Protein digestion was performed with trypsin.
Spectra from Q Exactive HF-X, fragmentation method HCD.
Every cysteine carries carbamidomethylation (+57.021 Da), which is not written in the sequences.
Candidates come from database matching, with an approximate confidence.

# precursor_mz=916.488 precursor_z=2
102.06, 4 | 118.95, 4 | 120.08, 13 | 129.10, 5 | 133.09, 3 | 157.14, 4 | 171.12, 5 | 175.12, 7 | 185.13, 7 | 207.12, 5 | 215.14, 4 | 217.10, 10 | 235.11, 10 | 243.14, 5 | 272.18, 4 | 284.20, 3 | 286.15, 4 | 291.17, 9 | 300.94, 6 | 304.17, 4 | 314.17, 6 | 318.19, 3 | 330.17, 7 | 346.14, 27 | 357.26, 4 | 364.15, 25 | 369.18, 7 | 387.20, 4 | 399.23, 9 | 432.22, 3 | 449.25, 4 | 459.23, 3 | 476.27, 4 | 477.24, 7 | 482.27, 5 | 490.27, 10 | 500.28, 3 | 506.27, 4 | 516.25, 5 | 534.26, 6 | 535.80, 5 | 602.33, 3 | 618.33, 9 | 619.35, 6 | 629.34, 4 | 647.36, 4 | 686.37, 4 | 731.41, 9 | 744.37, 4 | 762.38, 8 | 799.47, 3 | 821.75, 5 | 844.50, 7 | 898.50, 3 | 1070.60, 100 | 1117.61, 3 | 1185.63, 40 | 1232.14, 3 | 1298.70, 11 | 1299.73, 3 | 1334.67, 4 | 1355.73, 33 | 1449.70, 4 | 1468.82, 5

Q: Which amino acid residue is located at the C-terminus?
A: R (arginine).

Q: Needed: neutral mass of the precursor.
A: 1830.961 Da, found by subtracting 1.00728 from the m/z and multiplying the difference by 2.

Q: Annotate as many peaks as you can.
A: 175.12 [y1], 304.17 [y2], 490.27 [y4], 618.33 [y5], 731.41 [y6], 844.50 [y7], 1070.60 [y9], 535.80 [y9++], 1185.63 [y10], 1298.70 [y11], 1355.73 [y12], 1468.82 [y13], 235.11 [b2], 364.15 [b3], 477.24 [b4], 534.26 [b5], 762.38 [b7], 217.10 [b2-H2O], 346.14 [b3-H2O], 459.23 [b4-H2O], 516.25 [b5-H2O], 629.34 [b6-H2O], 744.37 [b7-H2O], 207.12 [a2], 449.25 [a4], 506.27 [a5], 171.12 [internal-LG], 215.14 [internal-EL-CO], 243.14 [internal-EL], 284.20 [internal-LGL], 286.15 [internal-GLD], 330.17 [internal-SEL], 399.23 [internal-LGLD], 102.06 [imm. E], 120.08 [imm. F]

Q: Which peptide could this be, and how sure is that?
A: FSELGLDPELLQSVER, 0.99

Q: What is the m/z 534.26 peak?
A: Assignment for m/z 534.26: b5, i.e. the first 5 residues (FSELG), charge 1+.